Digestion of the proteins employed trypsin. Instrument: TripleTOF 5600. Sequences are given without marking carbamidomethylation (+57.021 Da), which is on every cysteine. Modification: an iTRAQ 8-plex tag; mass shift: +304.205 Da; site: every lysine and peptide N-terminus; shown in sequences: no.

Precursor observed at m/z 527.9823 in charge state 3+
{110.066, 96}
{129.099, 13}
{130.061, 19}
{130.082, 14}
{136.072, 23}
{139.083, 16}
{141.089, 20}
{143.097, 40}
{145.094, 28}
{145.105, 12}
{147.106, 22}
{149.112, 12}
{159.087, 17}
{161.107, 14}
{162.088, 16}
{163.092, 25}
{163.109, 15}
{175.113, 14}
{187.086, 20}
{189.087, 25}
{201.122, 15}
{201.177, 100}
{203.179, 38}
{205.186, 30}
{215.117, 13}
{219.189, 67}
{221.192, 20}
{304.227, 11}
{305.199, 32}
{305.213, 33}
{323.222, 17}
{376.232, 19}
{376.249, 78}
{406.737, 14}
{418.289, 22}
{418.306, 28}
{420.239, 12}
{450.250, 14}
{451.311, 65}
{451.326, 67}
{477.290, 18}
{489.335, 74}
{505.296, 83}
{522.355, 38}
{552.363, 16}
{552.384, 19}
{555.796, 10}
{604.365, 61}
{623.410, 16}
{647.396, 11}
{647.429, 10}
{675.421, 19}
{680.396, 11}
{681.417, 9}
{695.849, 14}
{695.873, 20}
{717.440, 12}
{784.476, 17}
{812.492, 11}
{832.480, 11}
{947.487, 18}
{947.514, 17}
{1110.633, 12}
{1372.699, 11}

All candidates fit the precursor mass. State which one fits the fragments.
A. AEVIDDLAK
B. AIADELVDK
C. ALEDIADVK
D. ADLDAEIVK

A. Matches among the b and y ions: 8 for A, 3 for B, 3 for C and 3 for D.

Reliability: very high
Interpreted peaks: 505.296 [b2], 376.249 [b1], 451.311 [y1], 604.365 [b3], 522.355 [y2], 305.213 [whole tag], 947.487 [b6], 477.290 [a2], 717.440 [b4], 832.480 [b5]